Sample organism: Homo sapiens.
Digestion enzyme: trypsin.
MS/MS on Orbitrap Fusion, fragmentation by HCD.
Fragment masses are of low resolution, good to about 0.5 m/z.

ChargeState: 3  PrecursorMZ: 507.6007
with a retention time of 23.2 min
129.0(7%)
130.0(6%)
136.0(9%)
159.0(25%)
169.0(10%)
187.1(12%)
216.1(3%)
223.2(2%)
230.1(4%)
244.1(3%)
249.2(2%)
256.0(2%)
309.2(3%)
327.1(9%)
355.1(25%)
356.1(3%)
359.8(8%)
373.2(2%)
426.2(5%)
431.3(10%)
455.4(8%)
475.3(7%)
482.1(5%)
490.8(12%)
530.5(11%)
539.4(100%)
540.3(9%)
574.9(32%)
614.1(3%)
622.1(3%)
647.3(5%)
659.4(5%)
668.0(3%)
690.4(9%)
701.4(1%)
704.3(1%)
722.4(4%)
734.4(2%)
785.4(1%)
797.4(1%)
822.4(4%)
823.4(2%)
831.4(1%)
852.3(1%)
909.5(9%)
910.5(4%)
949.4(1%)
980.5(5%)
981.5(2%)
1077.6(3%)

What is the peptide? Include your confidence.
EGWAPASYIDKRK
ID confidence: 99%

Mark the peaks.
y3 = 431.3, y3^2 = 216.1, y5 = 659.4, y6 = 822.4, y7 = 909.5, y7^2 = 455.4, y8 = 980.5, y8^2 = 490.8, y9 = 1077.6, y9^2 = 539.4, y9^3 = 359.8, y10^2 = 574.9, y11^2 = 668.0, b2 = 187.1, b3 = 373.2, y1-18 = 129.0, y9-18^2 = 530.5, b2-18 = 169.0, b3-18 = 355.1, immonium Y = 136.0, immonium W = 159.0, b3-18 iso1 = 356.1, y6 iso1 = 823.4, y7 iso1 = 910.5, y8 iso1 = 981.5

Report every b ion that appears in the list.
b2 and b3.

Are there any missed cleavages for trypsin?
Total missed: 2 (after K11 and R12).

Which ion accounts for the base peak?
What appears at m/z 539.4 is y9^2, namely the last 9 residues (PASYIDKRK), charge 2+.